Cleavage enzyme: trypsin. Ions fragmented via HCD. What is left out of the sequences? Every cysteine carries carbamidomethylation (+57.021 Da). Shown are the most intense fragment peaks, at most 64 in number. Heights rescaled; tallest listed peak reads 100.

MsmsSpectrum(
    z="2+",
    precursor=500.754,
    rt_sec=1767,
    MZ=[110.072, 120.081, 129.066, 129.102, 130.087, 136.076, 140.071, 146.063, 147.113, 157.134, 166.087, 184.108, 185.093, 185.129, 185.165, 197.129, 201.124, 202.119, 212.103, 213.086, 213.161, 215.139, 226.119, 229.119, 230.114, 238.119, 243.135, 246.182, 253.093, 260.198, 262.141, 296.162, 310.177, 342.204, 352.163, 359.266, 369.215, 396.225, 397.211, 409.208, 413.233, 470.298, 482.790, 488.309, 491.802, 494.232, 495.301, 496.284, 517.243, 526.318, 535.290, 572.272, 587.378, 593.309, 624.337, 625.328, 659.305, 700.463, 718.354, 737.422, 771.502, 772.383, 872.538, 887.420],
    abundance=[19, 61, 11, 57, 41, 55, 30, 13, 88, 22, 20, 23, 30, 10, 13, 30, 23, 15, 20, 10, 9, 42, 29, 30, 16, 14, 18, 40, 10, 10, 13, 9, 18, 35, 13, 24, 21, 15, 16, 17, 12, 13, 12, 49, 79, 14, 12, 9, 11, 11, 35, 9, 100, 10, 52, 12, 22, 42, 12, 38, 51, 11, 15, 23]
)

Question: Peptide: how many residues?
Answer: It contains 8 residues.

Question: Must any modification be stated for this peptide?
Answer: No, none to report.

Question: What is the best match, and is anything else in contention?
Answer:
* IDISYFDK 99%

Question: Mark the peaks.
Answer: y1 = 147.113 | y2 = 262.141 | y3 = 409.208 | y4 = 572.272 | y5 = 659.305 | y6 = 772.383 | y7 = 887.420 | b2 = 229.119 | b3 = 342.204 | y1-H2O = 129.102 | y1-NH3 = 130.087 | a2 = 201.124 | imm. F = 120.081 | imm. Y = 136.076